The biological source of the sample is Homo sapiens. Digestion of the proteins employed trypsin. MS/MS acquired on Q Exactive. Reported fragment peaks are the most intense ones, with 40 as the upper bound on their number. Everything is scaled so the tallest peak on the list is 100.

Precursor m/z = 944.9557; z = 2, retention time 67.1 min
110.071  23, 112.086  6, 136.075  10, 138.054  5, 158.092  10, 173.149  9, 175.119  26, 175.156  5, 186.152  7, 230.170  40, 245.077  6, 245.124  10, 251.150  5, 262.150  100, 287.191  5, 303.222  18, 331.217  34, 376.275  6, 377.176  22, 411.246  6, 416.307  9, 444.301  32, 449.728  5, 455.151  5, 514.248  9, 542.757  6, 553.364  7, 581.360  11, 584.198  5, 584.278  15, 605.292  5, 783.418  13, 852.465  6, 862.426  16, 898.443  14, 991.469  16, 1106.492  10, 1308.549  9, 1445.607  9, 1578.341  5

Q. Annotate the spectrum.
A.
175.119 y1
262.150 y2
377.176 y3
605.292 y5
862.426 y8
991.469 y9
1106.492 y10
1308.549 y12
1445.607 y13
331.217 b1
444.301 b2
581.360 b3
783.418 b5
898.443 b6
514.248 b7(2+)
542.757 b8(2+)
158.092 y1-NH3
245.124 y2-NH3
584.278 b9-H2O(2+)
303.222 a1
416.307 a2
553.364 a3
245.077 DE internal
251.150 LH internal
455.151 HSDD internal
110.071 immonium H
112.086 immonium R-NH3
230.170 intact tag

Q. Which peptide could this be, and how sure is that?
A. {"(tmt)-TLHSDDEGTVLDDSR": "99%"}

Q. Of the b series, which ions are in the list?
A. b1, b2, b3, b5, b6, b7 and b8.